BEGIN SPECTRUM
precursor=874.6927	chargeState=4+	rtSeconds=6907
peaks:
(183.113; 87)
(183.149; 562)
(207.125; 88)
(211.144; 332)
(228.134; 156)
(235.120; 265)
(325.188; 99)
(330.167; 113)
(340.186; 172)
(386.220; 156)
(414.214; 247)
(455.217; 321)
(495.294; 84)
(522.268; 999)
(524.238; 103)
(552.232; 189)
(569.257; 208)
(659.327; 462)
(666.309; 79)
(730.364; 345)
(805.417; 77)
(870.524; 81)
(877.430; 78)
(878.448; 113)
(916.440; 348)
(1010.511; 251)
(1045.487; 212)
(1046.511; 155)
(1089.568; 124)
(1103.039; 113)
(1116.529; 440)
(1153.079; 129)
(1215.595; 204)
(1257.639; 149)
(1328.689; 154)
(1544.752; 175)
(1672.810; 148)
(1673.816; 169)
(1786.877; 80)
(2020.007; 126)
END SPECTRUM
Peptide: AGVWPLEDNPLVNAPHIQSELVAEWAHPYSR - 99%
Mods: none
Molecular formula: C160H235N43O46
Calculated mass: 3494.7371 Da
Precursor mass error: +1.3 ppm
Matched intensity: 86%
Backbone bonds with an ion: 15 of 30
Labelled peaks:
y4: 522.268
internal PL-CO: 183.149
y5: 659.327
y9: 1116.529
y7: 916.440
y6: 730.364
internal PL: 211.144
internal PLED: 455.217
internal PH: 235.120
y17++: 1010.511
b4: 414.214
y8: 1045.487
internal PLEDN: 569.257
y10: 1215.595
y13: 1544.752
internal PLE: 340.186
y14 13C: 1673.816
a4: 386.220
b3: 228.134
y11: 1328.689
y22++: 1257.639
y14: 1672.810
y17: 2020.007
y5++: 330.167
y19++: 1103.039
internal NPL: 325.188
internal PH-CO: 207.125
internal PLVNA: 495.294
internal PLEDNP: 666.309

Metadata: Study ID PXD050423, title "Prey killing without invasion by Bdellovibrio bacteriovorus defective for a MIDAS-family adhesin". Sample details: organism: Escherichia coli prey with Bdellovibrio bacteriovorus predator; strain: B. bacteriovorus HD100 Δbd0875 on E. coli S17-1; material: empty bdelloplasts enriched by Percoll gradient; genotype: predator deletion of bd0875 (MIDAS adhesin). The enzyme used for digestion was trypsin. MS instrument: Q Exactive | fragmentation: HCD.